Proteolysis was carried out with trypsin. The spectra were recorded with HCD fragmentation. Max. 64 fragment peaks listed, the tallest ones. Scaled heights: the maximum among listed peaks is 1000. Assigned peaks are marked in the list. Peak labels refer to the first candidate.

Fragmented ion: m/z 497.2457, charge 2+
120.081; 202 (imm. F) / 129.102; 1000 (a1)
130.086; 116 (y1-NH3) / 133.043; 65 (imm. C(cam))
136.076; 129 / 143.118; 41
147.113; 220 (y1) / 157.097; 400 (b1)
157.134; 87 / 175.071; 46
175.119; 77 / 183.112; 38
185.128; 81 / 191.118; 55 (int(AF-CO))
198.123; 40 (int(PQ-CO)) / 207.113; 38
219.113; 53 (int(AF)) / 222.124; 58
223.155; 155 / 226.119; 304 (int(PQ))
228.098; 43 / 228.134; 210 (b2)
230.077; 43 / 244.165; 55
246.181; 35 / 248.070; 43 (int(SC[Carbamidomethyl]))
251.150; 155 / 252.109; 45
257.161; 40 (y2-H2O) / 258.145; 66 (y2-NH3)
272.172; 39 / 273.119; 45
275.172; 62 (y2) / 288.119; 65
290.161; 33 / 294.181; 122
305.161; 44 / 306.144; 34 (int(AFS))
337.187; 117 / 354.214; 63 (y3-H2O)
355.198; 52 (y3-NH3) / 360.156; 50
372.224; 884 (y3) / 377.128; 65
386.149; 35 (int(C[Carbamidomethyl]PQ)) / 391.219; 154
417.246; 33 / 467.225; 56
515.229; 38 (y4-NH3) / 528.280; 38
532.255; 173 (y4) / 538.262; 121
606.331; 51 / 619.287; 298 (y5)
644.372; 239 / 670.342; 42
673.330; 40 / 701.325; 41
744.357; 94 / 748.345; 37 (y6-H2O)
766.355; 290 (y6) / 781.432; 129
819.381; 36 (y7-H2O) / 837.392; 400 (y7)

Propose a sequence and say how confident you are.
[Carbamyl]-IAFSC[Carbamidomethyl]PQK - 99%

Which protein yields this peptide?
Glyoxalase domain-containing protein 4 (GLOD4, Q9HC38), residues 217 to 224.

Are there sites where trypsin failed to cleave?
No missed cleavages.